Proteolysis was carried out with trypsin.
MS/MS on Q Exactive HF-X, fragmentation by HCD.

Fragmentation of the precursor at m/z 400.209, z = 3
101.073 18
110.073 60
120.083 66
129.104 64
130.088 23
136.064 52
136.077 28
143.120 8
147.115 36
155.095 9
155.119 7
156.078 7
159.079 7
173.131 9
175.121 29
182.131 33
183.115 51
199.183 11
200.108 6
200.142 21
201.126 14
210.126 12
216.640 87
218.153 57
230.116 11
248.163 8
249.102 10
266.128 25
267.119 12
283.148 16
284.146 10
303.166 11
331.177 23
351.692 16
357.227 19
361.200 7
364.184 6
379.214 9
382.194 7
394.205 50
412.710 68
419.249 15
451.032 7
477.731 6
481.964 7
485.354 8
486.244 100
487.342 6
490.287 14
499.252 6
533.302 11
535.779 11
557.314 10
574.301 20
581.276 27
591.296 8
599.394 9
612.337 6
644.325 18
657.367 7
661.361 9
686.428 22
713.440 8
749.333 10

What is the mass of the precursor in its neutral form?
Evaluating 3 × (m/z − 1.00728) gives 1197.605 Da.

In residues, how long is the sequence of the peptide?
Length: 9 residues.

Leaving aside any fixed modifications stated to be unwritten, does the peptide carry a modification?
No modification to report.

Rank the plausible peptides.
QVFYNDTRR (high, 99%)

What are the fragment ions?
175.12 [y_1], 216.64 [y_3 2+], 331.18 [y_5 2+], 412.71 [y_6 2+], 486.24 [y_7 2+], 535.78 [y_8 2+], 644.33 [y_5-NH3], 477.73 [y_7-NH3 2+], 210.13 [b_2-H2O], 749.33 [b_6-H2O], 101.07 [a_1], 200.14 [a_2], 394.21 [prec-H2O 3+], 120.08 [F immonium], 136.08 [Y immonium]

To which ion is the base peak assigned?
The peak at m/z 486.244 belongs to y_7 2+, i.e. the last 7 residues (FYNDTRR), charge 2+.

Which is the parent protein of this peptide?
Formamidopyrimidine-DNA glycosylase (mutM, A0AB35FYA2, Leuconostoc gelidum), residues 104 to 112.

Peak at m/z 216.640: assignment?
m/z 216.640, ion y_3 2+, the last 3 residues (TRR), charge 2+.

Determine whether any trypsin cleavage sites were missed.
1 altogether: after R8.